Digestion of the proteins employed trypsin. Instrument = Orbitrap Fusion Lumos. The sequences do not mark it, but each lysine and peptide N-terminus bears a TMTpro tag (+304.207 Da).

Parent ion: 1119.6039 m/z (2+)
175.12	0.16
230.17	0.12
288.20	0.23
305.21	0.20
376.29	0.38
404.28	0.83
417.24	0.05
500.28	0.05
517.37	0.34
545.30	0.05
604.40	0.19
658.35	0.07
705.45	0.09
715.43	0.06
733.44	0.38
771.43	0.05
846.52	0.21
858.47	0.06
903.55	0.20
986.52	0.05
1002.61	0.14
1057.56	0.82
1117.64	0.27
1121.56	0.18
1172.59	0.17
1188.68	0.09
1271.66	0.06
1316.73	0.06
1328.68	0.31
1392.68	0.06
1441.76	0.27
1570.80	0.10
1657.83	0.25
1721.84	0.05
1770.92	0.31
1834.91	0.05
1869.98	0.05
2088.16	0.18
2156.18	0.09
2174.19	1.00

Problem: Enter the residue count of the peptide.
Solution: The peptide is 18 residues long.

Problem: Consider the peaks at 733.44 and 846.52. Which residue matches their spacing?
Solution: Difference 113.08, in line with leucine or isoleucine (L/I) (residue mass 113.08).

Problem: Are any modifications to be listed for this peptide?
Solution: Yes, it is modified: oxidation on M15.

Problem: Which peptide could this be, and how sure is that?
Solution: VLSELGVDAQSLSAM[Oxidation]EIR (prob. 99%)

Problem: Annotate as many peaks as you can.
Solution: 404.28 = b1, 1057.56 = y10-CH4SO, 376.29 = a1, 733.44 = b4, 517.37 = b2, 1328.68 = y13-CH4SO, 1770.92 = y17-CH4SO, 1117.64 = b8, 1441.76 = y14-CH4SO, 1657.83 = y16-CH4SO, 288.20 = y2, 846.52 = b5, 903.55 = b6, 305.21 = tag ion, 604.40 = b3, 1121.56 = y10, 1172.59 = y11-CH4SO, 175.12 = y1, 1002.61 = b7, 1570.80 = y15-CH4SO, 1188.68 = b9, 705.45 = a4, 658.35 = y6-CH4SO, 1392.68 = y13, 858.47 = y8-CH4SO, 1316.73 = b10, 1271.66 = y12-CH4SO, 715.43 = b4-H2O, 417.24 = y3, 986.52 = y9-CH4SO, 1834.91 = y17, 771.43 = y7-CH4SO, 500.28 = y4-CH4SO, 1721.84 = y16

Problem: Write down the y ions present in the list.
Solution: y1, y2, y3, y10, y13, y16 and y17.

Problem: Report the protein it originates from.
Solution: Isoleucine--tRNA ligase, mitochondrial (Iars2, Q8BIJ6), residues 164 to 181.

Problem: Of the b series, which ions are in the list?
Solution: b1, b2, b3, b4, b5, b6, b7, b8, b9 and b10.

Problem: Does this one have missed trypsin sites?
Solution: No.